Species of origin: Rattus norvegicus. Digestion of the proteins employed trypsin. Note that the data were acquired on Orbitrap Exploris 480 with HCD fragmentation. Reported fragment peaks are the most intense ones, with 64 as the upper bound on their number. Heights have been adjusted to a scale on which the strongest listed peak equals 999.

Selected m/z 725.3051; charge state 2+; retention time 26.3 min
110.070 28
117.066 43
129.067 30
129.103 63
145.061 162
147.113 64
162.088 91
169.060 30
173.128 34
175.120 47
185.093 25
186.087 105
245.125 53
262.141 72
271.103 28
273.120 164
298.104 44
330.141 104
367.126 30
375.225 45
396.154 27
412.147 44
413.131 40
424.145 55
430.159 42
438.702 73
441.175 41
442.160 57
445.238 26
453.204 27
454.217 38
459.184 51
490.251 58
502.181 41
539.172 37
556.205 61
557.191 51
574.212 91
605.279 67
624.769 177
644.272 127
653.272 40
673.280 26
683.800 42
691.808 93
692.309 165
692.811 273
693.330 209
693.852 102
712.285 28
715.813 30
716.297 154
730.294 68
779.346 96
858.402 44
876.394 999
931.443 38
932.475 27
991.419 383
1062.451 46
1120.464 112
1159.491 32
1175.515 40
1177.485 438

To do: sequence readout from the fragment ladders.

The precursor at m/z 725.3051, charge 2+, has a neutral mass of 1448.596 Da.

y series, C-terminal residue first, counted from water plus a proton (19.018):
y1 147.113: +128.095 = K
y2 262.141: +115.028 = D
y3 375.225: +113.084 = L/I
y4 490.251: +115.026 = D
y5 605.279: +115.028 = D
y6 692.309: +87.030 = S
y7 779.346: +87.037 = S
y8 876.394: +97.048 = P
y9 991.419: +115.025 = D
y10 1120.464: +129.045 = E
y11 1177.485: +57.021 = G
How far from the last y ion to MH+? 272.12 = a gap of unknown composition

b ions read from the N-terminal end; the starting point is a proton (1.007):
b2 145.061: +144.054 = a mass that would fit G + S
b3 273.120: +128.059 = Q
b4 330.141: +57.021 = G
b5 459.184: +129.043 = E
b6 574.212: +115.028 = D

So far the sequence reads [gap 144.054]QGEDPSSDDLDK, with masses in place of the unread parts. L stands for leucine or isoleucine, which have the same mass.

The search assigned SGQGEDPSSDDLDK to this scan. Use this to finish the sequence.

Gap 144.054 -> SG (144.053)
The whole peptide comes to 1448.590 Da, against 1448.596 measured.

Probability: 99%
Assigned peaks: 147.113 [y1]; 262.141 [y2]; 375.225 [y3]; 490.251 [y4]; 605.279 [y5]; 692.309 [y6]; 779.346 [y7]; 876.394 [y8]; 438.702 [y8^2+]; 991.419 [y9]; 1120.464 [y10]; 1177.485 [y11]; 653.272 [y12^2+]; 145.061 [b2]; 273.120 [b3]; 330.141 [b4]; 459.184 [b5]; 574.212 [b6]; 129.103 [y1-18]; 644.272 [y12-18^2+]; 673.280 [y13-17^2+]; 441.175 [b5-18]; 442.160 [b5-17]; 556.205 [b6-18]; 117.066 [a2]; 245.125 [a3]; 716.297 [prec-18^2+]; 185.093 [internal-PS]; 186.087 [internal-GQ]; 430.159 [internal-QGED]; 502.181 [internal-PSSDD]